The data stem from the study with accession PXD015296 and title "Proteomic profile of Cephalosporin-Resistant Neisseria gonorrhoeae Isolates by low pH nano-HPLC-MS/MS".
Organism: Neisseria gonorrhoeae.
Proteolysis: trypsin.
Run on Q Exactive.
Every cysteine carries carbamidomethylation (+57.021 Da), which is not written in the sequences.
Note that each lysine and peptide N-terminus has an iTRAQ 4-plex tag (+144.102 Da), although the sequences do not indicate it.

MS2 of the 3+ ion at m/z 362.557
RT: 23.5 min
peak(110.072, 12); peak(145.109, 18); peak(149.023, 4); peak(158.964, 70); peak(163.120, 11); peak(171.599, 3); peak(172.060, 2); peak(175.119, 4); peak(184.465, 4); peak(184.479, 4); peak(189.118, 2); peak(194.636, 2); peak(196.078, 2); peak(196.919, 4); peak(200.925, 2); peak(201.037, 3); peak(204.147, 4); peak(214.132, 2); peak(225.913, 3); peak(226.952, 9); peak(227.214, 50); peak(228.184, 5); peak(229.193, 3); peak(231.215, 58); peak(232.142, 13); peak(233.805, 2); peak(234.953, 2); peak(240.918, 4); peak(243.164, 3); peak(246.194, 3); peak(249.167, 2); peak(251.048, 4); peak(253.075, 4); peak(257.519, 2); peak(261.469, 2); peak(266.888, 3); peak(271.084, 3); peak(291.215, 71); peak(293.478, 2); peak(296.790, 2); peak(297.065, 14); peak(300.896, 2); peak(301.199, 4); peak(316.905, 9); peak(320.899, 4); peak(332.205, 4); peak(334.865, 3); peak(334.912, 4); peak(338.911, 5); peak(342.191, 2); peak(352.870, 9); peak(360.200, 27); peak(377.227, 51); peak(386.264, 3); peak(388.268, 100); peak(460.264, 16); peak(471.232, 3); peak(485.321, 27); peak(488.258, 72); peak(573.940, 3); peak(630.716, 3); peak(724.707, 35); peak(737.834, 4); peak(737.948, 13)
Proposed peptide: SQQLPPK
Reliability: 0.99
Modified residues: only the fixed ones | Calculated mass: 1084.6484 Da | Intensity explained: 44% | Protein: Small ribosomal subunit protein bS21 (rpsU, Q5F506) | Organism: Neisseria gonorrhoeae | Precursor neutral mass: 1084.649 Da | Order taken from the database: none
Peak labels: 388.268 [y2], 488.258 [b3], 291.215 [y1], 485.321 [y3], 360.200 [b2], 145.109 [tag ion], 460.264 [a3], 232.142 [b1], 204.147 [a1], 332.205 [a2], 471.232 [b3-NH3], 243.164 [y3 2+], 342.191 [b2-H2O], 194.636 [y2 2+]